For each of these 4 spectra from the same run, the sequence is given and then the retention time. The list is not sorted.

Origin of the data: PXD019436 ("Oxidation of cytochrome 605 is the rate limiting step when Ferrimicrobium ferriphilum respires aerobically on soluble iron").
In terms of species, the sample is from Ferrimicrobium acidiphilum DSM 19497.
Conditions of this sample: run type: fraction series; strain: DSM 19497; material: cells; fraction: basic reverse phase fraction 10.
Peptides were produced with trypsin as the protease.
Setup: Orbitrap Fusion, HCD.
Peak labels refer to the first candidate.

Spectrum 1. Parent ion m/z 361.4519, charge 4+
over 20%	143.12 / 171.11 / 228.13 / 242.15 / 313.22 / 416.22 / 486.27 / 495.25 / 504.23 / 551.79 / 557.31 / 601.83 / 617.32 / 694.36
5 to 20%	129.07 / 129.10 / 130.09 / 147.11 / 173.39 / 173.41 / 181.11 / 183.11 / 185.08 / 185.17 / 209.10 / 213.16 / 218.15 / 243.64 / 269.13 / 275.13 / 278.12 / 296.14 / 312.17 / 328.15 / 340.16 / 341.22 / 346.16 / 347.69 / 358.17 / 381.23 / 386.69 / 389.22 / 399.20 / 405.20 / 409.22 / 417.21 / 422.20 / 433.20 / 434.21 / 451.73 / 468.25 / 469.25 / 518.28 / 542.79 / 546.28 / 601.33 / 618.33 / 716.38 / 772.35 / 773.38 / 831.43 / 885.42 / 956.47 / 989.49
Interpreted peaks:
y1: 147.11
y2: 218.15
y4: 389.22
y5: 486.27
y5(2+): 243.64
y6: 557.31
y7: 694.36
y7(2+): 347.69
y8: 831.43
y8(2+): 416.22
y9(2+): 451.73
y10: 989.49
y10(2+): 495.25
y11(2+): 551.79
y12(2+): 601.33
b2: 171.11
b3: 242.15
b4: 341.22
b13(3+): 409.22
y1-H2O: 129.10
y1-NH3: 130.09
y5-NH3: 469.25
y11-H2O(2+): 542.79
a2: 143.12
a4: 313.22
int. GA: 129.07
int. AH-CO: 181.11
int. VL-CO: 185.17
int. AH: 209.10
int. VL: 213.16
int. GAV: 228.13
int. PGN: 269.13
int. HH: 275.13
int. SAH-H2O: 278.12
int. SAH: 296.14
int. APGN: 340.16
int. AHH: 346.16
int. SAHH: 433.20
y12(2+) iso1: 601.83
ID: LGAVLSAHHAPGNAK (confident)
Eluted at 17.5 min

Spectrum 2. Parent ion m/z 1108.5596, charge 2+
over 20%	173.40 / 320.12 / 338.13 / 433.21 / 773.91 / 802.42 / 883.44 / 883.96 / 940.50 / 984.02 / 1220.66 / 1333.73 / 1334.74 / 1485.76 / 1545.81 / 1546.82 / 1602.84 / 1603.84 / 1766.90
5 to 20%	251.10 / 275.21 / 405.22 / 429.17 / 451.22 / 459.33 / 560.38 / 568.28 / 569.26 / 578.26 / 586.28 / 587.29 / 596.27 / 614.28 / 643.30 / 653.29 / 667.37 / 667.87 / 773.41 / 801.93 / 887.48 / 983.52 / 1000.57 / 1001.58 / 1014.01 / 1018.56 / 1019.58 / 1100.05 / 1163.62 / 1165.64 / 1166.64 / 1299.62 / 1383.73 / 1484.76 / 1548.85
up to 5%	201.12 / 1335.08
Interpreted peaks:
y2: 275.21
y4: 459.33
y5: 560.38
y9: 1018.56
y10: 1165.64
y12: 1333.73
y12(2+): 667.37
y14: 1545.81
y14(2+): 773.41
y15: 1602.84
y15(2+): 801.93
y16(2+): 883.44
y18(2+): 983.52
b2: 251.10
b3: 338.13
b4: 451.22
b5: 614.28
y9-H2O: 1000.57
b3-H2O: 320.12
b4-H2O: 433.21
b5-H2O: 596.27
b6-H2O: 653.29
parent-NH3(2+): 1100.05
y9-H2O iso1: 1001.58
y10 iso1: 1166.64
y15 iso1: 1603.84
ID: SYSLYGPDPAFQ[+0.9840]SEITALKK (fairly confident)
Eluted at 36.2 min

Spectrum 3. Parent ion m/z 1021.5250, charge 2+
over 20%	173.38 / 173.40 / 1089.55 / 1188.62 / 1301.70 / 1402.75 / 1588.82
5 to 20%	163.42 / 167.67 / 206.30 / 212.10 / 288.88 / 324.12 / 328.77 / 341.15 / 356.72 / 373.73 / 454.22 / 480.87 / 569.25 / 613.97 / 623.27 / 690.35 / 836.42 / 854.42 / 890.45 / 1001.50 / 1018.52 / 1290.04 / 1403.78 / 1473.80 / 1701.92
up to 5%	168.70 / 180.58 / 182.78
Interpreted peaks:
y6: 690.35
y8: 890.45
y9: 1018.52
y10: 1089.55
y11: 1188.62
y12: 1301.70
y13: 1402.75
y14: 1473.80
y15: 1588.82
y16: 1701.92
b2: 212.10
b3: 341.15
b4: 454.22
b5: 569.25
b8: 854.42
y9-NH3: 1001.50
b3-NH3: 324.12
b6-NH3: 623.27
b8-H2O: 836.42
ID: NPELDATLVAQSIADQ[+0.9840]ISR (fairly confident)
Eluted at 45.7 min

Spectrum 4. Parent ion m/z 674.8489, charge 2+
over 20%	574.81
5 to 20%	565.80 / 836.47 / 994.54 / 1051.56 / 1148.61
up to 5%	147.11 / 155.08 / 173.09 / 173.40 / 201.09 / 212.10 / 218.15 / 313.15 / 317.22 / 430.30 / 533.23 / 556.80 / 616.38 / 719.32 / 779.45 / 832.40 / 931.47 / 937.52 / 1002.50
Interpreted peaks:
y1: 147.11
y2: 218.15
y3: 317.22
y4: 430.30
y5: 616.38
y6: 779.45
y7: 836.47
y8: 937.52
y9: 994.54
y10: 1051.56
y11: 1148.61
y11(2+): 574.81
b2: 201.09
y11-H2O(2+): 565.80
a2: 173.09
int. PG: 155.08
int. PGG: 212.10
int. PGGT: 313.15
int. PGGTGY: 533.23
ID: AEPGGTGYWLVAK (confident)
Eluted at 31.7 min